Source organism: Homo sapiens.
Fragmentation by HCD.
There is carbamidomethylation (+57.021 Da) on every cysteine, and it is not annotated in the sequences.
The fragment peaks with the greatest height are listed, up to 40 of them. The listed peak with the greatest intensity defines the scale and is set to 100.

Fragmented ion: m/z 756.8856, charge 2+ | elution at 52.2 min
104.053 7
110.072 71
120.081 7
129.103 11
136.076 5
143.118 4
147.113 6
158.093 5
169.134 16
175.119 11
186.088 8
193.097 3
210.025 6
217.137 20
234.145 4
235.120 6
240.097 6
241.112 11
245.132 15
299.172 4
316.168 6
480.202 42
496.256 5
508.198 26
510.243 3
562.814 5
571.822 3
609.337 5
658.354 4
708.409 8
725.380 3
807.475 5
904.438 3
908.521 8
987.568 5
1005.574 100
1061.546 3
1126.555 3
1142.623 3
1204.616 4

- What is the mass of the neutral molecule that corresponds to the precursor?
  1511.757 Da [(m/z − 1.00728) × 2].

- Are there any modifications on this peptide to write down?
  Yes, modified as follows: cyclisation to pyroglutamate on the N-terminus.

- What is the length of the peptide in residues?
  Length: 13 residues.

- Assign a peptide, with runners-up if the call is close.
  * [-17.0265]-QQMHPTVVISAYR (99%)

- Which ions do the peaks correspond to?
  y1 at 175.119 | y4 at 496.256 | y5 at 609.337 | y6 at 708.409 | y7 at 807.475 | y8 at 908.521 | y9 at 1005.574 | y10 at 1142.623 | y10^2+ at 571.822 | b2 at 240.097 | b4 at 508.198 | b8 at 904.438 | y1-17 at 158.093 | y9-18 at 987.568 | y10-18^2+ at 562.814 | a4 at 480.202 | internal HP at 235.120 | imm M at 104.053 | imm H at 110.072 | imm Y at 136.076

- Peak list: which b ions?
  b2, b4 and b8.

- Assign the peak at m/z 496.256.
  The annotation at m/z 496.256 is y4, which stands for the last 4 residues (SAYR), charge 1+.